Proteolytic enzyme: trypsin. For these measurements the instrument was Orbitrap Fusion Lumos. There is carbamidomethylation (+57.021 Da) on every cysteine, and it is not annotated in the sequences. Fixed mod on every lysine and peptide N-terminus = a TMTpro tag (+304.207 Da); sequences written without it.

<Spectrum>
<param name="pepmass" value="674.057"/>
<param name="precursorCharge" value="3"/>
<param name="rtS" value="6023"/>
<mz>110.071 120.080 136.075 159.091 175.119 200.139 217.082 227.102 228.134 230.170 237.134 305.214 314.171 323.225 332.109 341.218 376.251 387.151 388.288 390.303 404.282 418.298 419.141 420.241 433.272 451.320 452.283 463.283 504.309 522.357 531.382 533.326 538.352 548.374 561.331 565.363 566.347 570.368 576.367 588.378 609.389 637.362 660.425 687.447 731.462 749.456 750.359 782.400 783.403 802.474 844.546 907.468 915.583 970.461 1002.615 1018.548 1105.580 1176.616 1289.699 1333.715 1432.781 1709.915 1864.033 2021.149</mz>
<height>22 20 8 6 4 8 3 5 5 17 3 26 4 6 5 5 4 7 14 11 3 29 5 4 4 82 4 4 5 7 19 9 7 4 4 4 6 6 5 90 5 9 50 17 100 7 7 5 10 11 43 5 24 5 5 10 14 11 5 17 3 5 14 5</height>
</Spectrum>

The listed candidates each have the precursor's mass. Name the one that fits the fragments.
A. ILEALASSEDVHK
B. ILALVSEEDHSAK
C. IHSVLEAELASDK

Choice A (ILEALASSEDVHK).

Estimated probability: 0.99
Explained peaks: y1 at 451.32, y2 at 588.38, y3 at 687.45, y4 at 802.47, y6 at 1018.55, y7 at 1105.58, y8 at 1176.62, y9 at 1289.70, b1 at 418.30, b2 at 531.38, b3 at 660.43, b4 at 731.46, b5 at 844.55, b6 at 915.58, b7 at 1002.62, b10 at 1333.72, b11 at 1432.78, y2-H2O at 570.37, a1 at 390.30, SE internal at 217.08, VH internal at 237.13, LEA internal at 314.17, SED internal at 332.11, SSED internal at 419.14, H immonium at 110.07, whole tag at 305.21